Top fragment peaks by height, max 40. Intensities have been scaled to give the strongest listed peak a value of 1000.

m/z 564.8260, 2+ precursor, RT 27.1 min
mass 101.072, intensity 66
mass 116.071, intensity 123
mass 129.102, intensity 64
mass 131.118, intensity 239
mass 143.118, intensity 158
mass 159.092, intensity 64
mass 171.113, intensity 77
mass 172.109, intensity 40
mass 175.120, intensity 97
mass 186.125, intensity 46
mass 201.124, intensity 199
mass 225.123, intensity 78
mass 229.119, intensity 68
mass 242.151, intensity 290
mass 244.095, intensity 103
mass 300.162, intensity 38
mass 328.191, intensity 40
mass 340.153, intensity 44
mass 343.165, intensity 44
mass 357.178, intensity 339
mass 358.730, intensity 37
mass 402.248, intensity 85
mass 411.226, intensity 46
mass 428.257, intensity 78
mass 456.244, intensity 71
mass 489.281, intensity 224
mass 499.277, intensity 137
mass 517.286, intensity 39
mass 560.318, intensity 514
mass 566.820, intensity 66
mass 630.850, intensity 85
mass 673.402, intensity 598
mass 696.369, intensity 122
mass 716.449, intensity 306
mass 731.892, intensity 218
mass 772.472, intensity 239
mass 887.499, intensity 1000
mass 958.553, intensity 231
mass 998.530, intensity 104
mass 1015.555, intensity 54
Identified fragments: 175.120 is y1 +R; 402.248 is y4 +GLG; 489.281 is y5 +S; 560.318 is y6 +A; 673.402 is y7 +L; 772.472 is y8 +V; 887.499 is y9 +D; 1015.555 is y10 +Q; 242.151 is b2 +LQ; 357.178 is b3 +D; 456.244 is b4 +V; 998.530 is y10-17; 499.277 is y10-18^2; 225.123 is b2-17; 340.153 is b3-17; 143.118 is int. GL-28; 171.113 is int. GL; 244.095 is int. QD; 328.191 is int. DVL; 343.165 is int. QDV; 101.072 is imm. Q
First choice: LQDVLASGLGR
Confidence: 99%
Close rivals: none close
Molecular formula: C48H85N15O16; Theoretical neutral mass: 1127.6299 Da; Precursor error: +6.7 ppm; Backbone bonds with an ion: 8 of 10; Protein: Metallo-beta-lactamase family protein (SAMN02745219_00658, A0A1M6CFG6); Location: 485-495; Observed mass: 1127.637 Da

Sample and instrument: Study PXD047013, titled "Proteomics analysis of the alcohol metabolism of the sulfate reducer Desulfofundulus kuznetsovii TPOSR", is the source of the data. Organism: Desulfofundulus sp. TPOSR. Experimental condition: strain: TPOSR (DSM 110707); genome: GCF_011393055.1; material: cells; treatment: lactate (20 mM) as electron donor; time: mid-exponential phase. The digestion used trypsin. For these measurements the instrument was Orbitrap Exploris 480 and fragmentation was done by HCD.